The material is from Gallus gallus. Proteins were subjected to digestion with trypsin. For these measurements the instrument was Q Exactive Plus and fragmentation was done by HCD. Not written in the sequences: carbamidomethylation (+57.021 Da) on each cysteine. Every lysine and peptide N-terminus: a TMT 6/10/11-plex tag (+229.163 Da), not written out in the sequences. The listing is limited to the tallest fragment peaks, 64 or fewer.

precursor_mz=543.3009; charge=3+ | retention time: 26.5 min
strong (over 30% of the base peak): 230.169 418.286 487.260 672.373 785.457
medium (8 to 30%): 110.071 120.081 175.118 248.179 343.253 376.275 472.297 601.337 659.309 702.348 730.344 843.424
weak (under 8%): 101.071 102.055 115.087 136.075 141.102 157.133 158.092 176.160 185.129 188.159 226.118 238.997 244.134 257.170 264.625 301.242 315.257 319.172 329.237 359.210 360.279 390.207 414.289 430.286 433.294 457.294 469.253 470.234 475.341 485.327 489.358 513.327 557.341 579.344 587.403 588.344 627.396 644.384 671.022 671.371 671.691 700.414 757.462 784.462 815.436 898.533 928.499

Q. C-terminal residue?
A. R, arginine.

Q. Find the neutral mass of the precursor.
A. By the relation M = (m/z − 1.00728) × 3, M is 1626.881 Da.

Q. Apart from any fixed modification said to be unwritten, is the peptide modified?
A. No, there is none to report.

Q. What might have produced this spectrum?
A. LEEALLAGDPAGSR - 99%

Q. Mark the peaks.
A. 175.118 is y(1); 319.172 is y(3); 390.207 is y(4); 487.260 is y(5); 244.134 is y(5)^2; 659.309 is y(7); 730.344 is y(8); 843.424 is y(9); 343.253 is b(1); 472.297 is b(2); 601.337 is b(3); 672.373 is b(4); 785.457 is b(5); 898.533 is b(6); 158.092 is y(1)-17; 469.253 is y(5)-18; 470.234 is y(5)-17; 315.257 is a(1); 757.462 is a(5); 157.133 is AL-28 internal; 185.129 is AL internal; 226.118 is PAG internal; 102.055 is imm(E); 230.169 is tag ion

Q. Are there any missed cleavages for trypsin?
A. It has none.

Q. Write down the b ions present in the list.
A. b1, b2, b3, b4, b5 and b6.

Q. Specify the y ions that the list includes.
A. y1, y3, y4, y5, y7, y8 and y9.